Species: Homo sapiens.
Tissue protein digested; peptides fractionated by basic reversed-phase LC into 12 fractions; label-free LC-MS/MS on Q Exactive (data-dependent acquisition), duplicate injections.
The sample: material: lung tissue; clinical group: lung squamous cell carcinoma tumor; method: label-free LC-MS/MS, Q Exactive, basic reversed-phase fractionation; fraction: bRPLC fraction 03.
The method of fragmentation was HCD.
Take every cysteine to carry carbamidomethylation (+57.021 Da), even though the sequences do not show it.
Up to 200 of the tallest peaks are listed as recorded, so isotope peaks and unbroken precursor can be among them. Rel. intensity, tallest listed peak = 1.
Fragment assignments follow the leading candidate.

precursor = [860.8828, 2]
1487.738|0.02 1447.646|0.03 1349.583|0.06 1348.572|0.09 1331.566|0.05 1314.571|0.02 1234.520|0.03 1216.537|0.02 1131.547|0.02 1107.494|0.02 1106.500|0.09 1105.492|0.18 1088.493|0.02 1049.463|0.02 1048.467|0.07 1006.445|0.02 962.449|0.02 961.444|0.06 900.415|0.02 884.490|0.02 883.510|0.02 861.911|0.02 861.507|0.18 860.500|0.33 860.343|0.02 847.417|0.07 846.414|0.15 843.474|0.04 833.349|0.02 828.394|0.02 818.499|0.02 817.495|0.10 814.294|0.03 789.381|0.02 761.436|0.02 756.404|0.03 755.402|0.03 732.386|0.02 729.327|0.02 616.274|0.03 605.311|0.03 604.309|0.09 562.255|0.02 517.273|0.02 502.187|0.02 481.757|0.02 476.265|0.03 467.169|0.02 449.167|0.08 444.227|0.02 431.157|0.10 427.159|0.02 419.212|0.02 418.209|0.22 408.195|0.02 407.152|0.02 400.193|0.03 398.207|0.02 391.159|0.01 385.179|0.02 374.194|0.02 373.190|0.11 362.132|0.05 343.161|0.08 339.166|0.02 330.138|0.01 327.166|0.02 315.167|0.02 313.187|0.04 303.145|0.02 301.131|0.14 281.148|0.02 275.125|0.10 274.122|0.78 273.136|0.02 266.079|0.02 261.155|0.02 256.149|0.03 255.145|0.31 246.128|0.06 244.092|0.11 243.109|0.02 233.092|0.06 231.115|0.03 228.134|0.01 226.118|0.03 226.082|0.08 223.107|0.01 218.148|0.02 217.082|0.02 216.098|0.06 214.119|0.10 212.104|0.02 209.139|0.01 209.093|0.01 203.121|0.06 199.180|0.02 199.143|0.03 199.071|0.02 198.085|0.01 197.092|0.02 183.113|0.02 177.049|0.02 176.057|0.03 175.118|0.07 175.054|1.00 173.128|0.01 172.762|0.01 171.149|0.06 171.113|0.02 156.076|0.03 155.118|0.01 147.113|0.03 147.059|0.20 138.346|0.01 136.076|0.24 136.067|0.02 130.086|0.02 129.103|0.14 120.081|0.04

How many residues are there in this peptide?
Number of residues: 16.

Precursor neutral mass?
1719.751 Da, where the mass equals 2 times (m/z − 1.00728).

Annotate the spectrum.
255.145 -> y2, 418.209 -> y3, 517.273 -> y4, 604.309 -> y5, 789.381 -> y7, 846.414 -> y8, 961.444 -> y9, 1048.467 -> y10, 1105.492 -> y11, 1234.520 -> y12, 1348.572 -> y13, 1447.646 -> y14, 175.054 -> b1, 274.122 -> b2, 373.190 -> b3, 616.274 -> b5, 828.394 -> y8-H2O, 1216.537 -> y12-H2O, 1331.566 -> y13-NH3, 147.059 -> a1, 246.128 -> a2, 171.149 -> int(VV-CO), 199.143 -> int(VV), 214.119 -> int(VN), 216.098 -> int(QS), 226.082 -> int(NE-H2O), 243.109 -> int(GGQ), 244.092 -> int(NE), 273.136 -> int(YH-CO), 301.131 -> int(YH), 313.187 -> int(VVN), 315.167 -> int(QSV), 330.138 -> int(GGQS), 343.161 -> int(VNE), 136.076 -> immonium Y, 176.057 -> b1 M+1, 256.149 -> y2 M+1, 275.125 -> b2 M+1, 374.194 -> b3 M+1, 419.212 -> y3 M+1, 605.311 -> y5 M+1, 847.417 -> y8 M+1, 962.449 -> y9 M+1, 1049.463 -> y10 M+1, 1106.500 -> y11 M+1, 1349.583 -> y13 M+1

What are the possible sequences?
{"[+43.0058]-MVVNEGSDGGQSVYHV": "confident"}

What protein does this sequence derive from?
Adenosine 5'-monophosphoramidase HINT1 (HINT1, P49773), residues 96 to 111.

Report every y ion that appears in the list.
y2, y3, y4, y5, y7, y8, y9, y10, y11, y12, y13 and y14.